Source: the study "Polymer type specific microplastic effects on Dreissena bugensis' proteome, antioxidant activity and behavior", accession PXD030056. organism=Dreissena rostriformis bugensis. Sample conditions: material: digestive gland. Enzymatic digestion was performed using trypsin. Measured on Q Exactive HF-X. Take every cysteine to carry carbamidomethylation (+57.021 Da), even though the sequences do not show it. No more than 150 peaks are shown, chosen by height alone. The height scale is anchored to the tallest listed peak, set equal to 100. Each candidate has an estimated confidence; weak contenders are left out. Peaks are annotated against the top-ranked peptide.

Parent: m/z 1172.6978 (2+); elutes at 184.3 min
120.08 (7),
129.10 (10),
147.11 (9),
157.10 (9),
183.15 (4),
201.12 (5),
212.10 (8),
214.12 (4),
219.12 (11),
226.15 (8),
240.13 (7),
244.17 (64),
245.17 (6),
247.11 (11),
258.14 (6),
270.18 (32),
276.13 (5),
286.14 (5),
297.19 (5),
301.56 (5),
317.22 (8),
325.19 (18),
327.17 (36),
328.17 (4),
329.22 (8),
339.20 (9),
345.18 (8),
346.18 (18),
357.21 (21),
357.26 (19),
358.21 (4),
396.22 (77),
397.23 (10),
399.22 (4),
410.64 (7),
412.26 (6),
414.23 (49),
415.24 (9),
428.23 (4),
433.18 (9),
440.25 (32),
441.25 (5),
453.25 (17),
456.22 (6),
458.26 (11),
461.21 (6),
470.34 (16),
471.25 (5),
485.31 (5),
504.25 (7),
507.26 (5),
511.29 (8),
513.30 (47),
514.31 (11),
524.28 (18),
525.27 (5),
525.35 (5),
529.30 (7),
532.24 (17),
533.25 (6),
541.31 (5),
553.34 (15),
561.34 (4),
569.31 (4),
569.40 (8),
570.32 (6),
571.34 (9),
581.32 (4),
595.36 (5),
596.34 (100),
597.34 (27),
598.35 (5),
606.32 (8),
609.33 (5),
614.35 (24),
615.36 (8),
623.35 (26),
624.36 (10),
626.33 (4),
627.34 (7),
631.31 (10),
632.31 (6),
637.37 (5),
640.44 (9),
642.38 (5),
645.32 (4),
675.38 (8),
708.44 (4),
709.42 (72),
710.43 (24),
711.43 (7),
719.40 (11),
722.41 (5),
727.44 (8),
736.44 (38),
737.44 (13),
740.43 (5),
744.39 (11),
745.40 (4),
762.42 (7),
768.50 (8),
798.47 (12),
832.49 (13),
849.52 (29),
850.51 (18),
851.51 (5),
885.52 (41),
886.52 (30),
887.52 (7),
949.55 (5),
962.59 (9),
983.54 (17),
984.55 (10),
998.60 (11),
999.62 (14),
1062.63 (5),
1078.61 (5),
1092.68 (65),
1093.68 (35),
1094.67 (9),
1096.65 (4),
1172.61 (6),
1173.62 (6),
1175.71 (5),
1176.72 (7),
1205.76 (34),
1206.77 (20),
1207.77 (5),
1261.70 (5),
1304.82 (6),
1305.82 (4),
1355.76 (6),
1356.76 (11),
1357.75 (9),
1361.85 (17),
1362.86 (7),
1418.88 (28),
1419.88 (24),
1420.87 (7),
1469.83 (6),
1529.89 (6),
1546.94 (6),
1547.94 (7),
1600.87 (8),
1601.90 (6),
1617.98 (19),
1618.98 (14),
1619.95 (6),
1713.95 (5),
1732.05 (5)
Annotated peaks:
147.11,y1+ +K
244.17,y2+ +P
470.34,y4+ +LL
569.40,y5+ +V
640.44,y6+ +A
768.50,y7+ +Q
1092.68,y10+ +PNI
1205.76,y11+ +L
1304.82,y12+ +V
1361.85,y13+ +G
1418.88,y14+ +G
1546.94,y15+ +Q
1617.98,y16+ +A
157.10,b1+ +[Carbamyl]-L
270.18,b2+ +L
414.23,b4+ +SG
513.30,b5+ +V
614.35,b6+ +T
727.44,b7+ +I
798.47,b8+ +A
226.15,y2-H2O+
1529.89,y15-NH3+
339.20,b3-H2O+
396.22,b4-H2O+
596.34,b6-H2O+
709.42,b7-H2O+
129.10,a1+
329.22,a3+
485.31,a5+
201.12,int. LS
212.10,int. PN
214.12,int. GGV
240.13,int. LSG-H2O
258.14,int. LSG
325.19,int. LPN
345.18,int. SGVT
412.26,int. IQAV
453.25,int. PNIQ
623.35,int. PNIQAV
245.17,y2+ isotope
397.23,b4-H2O+ isotope
415.24,b4+ isotope
514.31,b5+ isotope
597.34,b6-H2O+ isotope
598.35,b6-H2O+ 2nd isotope
615.36,b6+ isotope
624.36,int. PNIQAV isotope
710.43,b7-H2O+ isotope
711.43,b7-H2O+ 2nd isotope
1093.68,y10+ isotope
1094.67,y10+ 2nd isotope
1206.77,y11+ isotope
1207.77,y11+ 2nd isotope
1305.82,y12+ isotope
1362.86,y13+ isotope
1419.88,y14+ isotope
1547.94,y15+ isotope
1618.98,y16+ isotope
Call: [Carbamyl]-LLSGVTIAQGGVLPNIQAVLLPK
Assignment confidence: strong
Chemical formula: C107H186N28O30
Calculated monoisotopic mass: 2343.3890 Da
Intensity explained: 56%
Cleavages seen: 18 of 22
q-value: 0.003
Neutral mass: 2343.381 Da